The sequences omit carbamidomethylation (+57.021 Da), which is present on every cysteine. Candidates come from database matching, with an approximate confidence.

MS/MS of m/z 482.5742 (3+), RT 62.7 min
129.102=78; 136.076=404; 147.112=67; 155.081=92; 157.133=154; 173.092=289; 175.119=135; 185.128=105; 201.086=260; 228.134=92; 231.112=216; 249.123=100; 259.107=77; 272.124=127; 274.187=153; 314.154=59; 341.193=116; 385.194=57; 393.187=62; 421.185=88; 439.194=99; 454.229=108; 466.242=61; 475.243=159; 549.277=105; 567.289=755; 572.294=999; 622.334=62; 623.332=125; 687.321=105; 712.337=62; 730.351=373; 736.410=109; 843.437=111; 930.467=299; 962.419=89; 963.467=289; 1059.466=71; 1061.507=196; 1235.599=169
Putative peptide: AEAIMSIYPEGHK
Posterior probability: 99%
Next best: none in contention
Share of listed intensity explained: 51%; Cleavages seen: 9 of 12; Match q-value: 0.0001; Protein: NADH dehydrogenase [ubiquinone] flavoprotein 2, mitochondrial (g.16260, A0A1B6FPB4); Neutral mass: 1444.701 Da; Residues whose order the peaks leave open: A1-E2, P9-E10, G11-H12
Annotated peaks: 129.102 y1-H2O+, 136.076 Y immonium, 147.112 y1+, 157.133 AI-CO internal, 173.092 a2+, 185.128 AI internal, 201.086 b2+, 272.124 b3+, 341.193 y3+, 421.185 PEGH internal, 549.277 y5-H2O+, 567.289 y5+, 712.337 y6-H2O+, 730.351 y6+, 843.437 y7+, 930.467 y8+, 1061.507 y9+

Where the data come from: Proteolysis: trypsin. Tandem mass spectra were obtained on Orbitrap Fusion Lumos.